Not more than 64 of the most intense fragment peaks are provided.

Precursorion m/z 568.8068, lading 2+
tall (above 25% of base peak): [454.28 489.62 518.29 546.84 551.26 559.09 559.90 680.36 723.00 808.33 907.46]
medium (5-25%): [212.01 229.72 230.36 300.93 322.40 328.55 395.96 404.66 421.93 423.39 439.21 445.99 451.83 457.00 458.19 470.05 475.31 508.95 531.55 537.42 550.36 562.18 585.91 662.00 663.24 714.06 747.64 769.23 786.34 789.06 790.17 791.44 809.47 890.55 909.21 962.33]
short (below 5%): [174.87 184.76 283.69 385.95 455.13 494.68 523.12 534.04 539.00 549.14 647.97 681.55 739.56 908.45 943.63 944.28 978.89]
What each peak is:
y1+ +R	174.87
y3+ +TF	423.39
y4+ +K	551.26
y5+ +E	680.36
y6+ +Q	808.33
y6++	404.66
y7+ +V	907.46
y7++	454.28
y8++ +A	489.62
y9++ +G	518.29
b5+	457.00
b7+ +EK	714.06
b9+ +TF	962.33
y5-NH3+	663.24
b3-H2O+	212.01
b5-H2O+	439.21
b9-H2O+	944.28
parent-H2O++	559.90
y5+ isotope	681.55
y6+ isotope	809.47
y7+ isotope	908.45
Top hit: TGAVQEKTFR
Conf.: 99%
Other possibilities: -
Chemical formula: C49H81N15O16
Calculated mass: 1135.5986 Da
Matched intensity: 58%
Backbone bonds with an ion: 8 of 9
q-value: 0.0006

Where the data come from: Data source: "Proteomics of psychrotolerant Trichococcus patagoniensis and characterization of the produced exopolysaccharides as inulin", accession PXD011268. Source species: Trichococcus patagoniensis. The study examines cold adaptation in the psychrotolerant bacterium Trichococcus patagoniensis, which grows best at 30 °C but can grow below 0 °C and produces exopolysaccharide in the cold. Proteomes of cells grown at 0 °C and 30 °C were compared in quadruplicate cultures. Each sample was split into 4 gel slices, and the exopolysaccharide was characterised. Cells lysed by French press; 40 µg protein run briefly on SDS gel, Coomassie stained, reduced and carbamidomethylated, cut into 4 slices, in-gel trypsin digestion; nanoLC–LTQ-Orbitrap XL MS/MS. Sample conditions: strain: DSM 18806T; material: cells; treatment: growth at 0 °C; extract: French press lysate, in-gel tryptic digest; fraction: gel slice d. Cleavage enzyme: trypsin. The method of fragmentation was CID. Fragment tolerance: 0.5 m/z.